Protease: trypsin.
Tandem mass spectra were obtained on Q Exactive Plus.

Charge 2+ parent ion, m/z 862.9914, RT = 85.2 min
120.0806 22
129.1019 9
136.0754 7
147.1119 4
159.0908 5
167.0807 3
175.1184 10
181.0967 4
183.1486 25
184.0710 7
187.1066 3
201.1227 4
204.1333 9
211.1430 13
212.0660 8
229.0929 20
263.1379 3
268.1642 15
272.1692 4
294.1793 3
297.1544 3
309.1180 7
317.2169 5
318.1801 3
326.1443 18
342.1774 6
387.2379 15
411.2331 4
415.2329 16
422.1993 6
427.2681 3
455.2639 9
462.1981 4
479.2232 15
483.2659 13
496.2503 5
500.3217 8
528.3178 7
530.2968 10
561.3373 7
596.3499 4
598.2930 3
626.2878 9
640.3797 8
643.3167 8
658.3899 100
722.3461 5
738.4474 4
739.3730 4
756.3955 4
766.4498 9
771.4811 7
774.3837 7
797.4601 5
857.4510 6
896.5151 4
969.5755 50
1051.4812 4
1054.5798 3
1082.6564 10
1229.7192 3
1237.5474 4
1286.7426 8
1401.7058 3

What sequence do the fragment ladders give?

Precursor m/z 862.9914, charge 2+, neutral mass 1723.968 Da.

y series, C-terminal residue first, counted from water plus a proton (19.018):
y1 147.1119: +128.0941 = K
y2 204.1333: +57.0214 = G
y3 317.2169: +113.0836 = L/I
y5 561.3373: +244.1204 = a mass that would fit F + P, or L/I + M
y6 658.3899: +97.0526 = P
y7 771.4811: +113.0912 = L/I
y9 969.5755: +198.0944 = a mass that would fit P + T
y10 1082.6564: +113.0809 = L/I
y11 1229.7192: +147.0628 = F
y12 1286.7426: +57.0234 = G
Between the last y ion and the whole peptide (MH+): 438.23 = an unread stretch

Beginning at a proton (1.007), read the b ions from the N-terminus:
b2 229.0929: +228.0856 = a mass that would fit M + P, or N + N
b3 326.1443: +97.0514 = P
b5 496.2503: +170.1060 = a mass that would fit A + V, or G + L/I
b6 643.3167: +147.0664 = F
b7 756.3955: +113.0788 = L/I

b 326.1443 plus y 1286.7426 differs from the neutral mass plus two protons by 113.10 = L/I

Reading, N- to C-terminus: {228.0856}PLGFL{198.0944}LP{244.1204}LGK (unresolved stretches are given as masses). Any L could be I.

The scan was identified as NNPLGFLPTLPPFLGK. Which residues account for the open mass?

228.0856 Da is NN, whose residues add up to 228.086.
198.0944 Da is PT, whose residues add up to 198.100.
244.1204 Da is PF, whose residues add up to 244.121.
Whole peptide: calculated 1723.966 Da, measured 1723.968.

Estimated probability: 99%
Fragment ions:
m/z 658.39: y6
m/z 969.58: y9
m/z 183.15: int. PL-28
m/z 120.08: F immonium
m/z 229.09: b2
m/z 326.14: b3
m/z 415.23: int. PLGF
m/z 268.16: int. PLG
m/z 479.22: b5-17
m/z 211.14: int. PL
m/z 1082.66: y10
m/z 129.10: y1-18
m/z 455.26: int. LPPF
m/z 204.13: y2
m/z 626.29: b6-17
m/z 1286.74: y12
m/z 212.07: b2-17
m/z 643.32: b6
m/z 528.32: int. PLGFL
m/z 309.12: b3-17
m/z 771.48: y7
m/z 561.34: y5
m/z 422.20: b4-17
m/z 342.18: int. PPF
m/z 797.46: y15-17^2
m/z 496.25: b5
m/z 317.22: y3
m/z 147.11: y1
m/z 756.40: b7
m/z 739.37: b7-17
m/z 318.18: int. LGF
m/z 187.11: y2-17
m/z 1229.72: y11